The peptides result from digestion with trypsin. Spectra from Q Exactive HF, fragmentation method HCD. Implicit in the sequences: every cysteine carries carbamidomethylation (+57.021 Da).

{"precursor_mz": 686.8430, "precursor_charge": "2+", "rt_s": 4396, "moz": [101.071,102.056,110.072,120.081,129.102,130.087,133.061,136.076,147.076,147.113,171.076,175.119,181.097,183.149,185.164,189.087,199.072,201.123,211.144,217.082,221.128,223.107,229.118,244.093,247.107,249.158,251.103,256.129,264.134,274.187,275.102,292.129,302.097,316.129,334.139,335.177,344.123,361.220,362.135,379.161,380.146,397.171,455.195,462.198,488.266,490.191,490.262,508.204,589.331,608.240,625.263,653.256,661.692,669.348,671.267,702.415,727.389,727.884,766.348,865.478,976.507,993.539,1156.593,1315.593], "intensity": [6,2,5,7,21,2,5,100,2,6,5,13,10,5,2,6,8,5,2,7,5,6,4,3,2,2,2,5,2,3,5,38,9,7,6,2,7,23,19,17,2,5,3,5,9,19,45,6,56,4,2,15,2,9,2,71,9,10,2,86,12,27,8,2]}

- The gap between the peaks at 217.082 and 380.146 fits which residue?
  Gap: 163.064 | Match: tyrosine (Y) | Residue mass: 163.063

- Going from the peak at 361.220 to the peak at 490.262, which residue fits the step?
  Taking the difference yields 129.042, in agreement with glutamate (E), residue mass 129.043.

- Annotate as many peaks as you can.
  175.119 -> y1, 274.187 -> y2, 361.220 -> y3, 490.262 -> y4, 589.331 -> y5, 702.415 -> y6, 865.478 -> y7, 993.539 -> y8, 1156.593 -> y9, 217.082 -> b2, 380.146 -> b3, 508.204 -> b4, 671.267 -> b5, 976.507 -> y8-NH3, 488.266 -> y8-H2O++, 199.072 -> b2-H2O, 362.135 -> b3-H2O, 490.191 -> b4-H2O, 653.256 -> b5-H2O, 766.348 -> b6-H2O, 102.056 -> a1, 189.087 -> a2, 201.123 -> int(VE-CO), 223.107 -> int(SY-CO), 229.118 -> int(VE), 251.103 -> int(SY), 264.134 -> int(YQ-CO), 292.129 -> int(YQ), 379.161 -> int(SYQ), 455.195 -> int(YQY), 101.071 -> imm(Q), 136.076 -> imm(Y)

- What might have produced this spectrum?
  ESYQYLVESVR
Confidence: confident, 99%
Alternative assignments: none close